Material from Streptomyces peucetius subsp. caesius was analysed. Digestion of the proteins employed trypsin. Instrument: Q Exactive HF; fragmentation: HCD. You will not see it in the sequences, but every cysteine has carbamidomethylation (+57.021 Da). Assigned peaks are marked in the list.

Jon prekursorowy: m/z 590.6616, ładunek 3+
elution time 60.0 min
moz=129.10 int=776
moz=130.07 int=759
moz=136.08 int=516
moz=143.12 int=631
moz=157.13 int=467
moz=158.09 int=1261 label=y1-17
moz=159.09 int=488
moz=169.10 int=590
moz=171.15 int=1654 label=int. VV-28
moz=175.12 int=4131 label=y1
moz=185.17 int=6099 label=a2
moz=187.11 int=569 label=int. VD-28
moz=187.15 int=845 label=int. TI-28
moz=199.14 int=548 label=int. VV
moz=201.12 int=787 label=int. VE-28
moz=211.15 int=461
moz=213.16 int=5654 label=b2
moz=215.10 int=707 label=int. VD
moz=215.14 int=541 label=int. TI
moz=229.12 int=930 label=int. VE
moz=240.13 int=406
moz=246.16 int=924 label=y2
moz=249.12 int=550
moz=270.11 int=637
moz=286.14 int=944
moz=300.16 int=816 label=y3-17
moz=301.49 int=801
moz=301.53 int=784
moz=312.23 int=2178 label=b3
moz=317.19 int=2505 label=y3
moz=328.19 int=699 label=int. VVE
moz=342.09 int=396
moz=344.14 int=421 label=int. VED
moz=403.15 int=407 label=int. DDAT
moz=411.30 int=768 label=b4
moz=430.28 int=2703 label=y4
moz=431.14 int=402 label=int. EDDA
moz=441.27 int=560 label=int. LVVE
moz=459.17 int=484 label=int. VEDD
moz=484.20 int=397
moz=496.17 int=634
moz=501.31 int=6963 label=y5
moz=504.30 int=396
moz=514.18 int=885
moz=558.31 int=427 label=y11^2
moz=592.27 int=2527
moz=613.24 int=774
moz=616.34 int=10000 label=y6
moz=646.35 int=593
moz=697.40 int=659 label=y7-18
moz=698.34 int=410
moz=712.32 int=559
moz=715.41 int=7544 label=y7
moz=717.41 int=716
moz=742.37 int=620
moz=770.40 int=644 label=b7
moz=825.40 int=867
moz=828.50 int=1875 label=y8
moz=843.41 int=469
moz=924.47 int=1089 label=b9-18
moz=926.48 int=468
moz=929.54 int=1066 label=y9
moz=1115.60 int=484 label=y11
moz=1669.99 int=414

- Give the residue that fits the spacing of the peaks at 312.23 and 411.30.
  Observed difference: 99.07. Matching residue: valine (V). Residue mass: 99.07.

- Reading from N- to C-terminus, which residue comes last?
  Arginine, R.

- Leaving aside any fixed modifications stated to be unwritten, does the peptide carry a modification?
  No modifications to list.

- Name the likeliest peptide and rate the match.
  1. VLVVEDDATIVDAIAAR (confidence 99%)

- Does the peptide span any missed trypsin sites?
  No.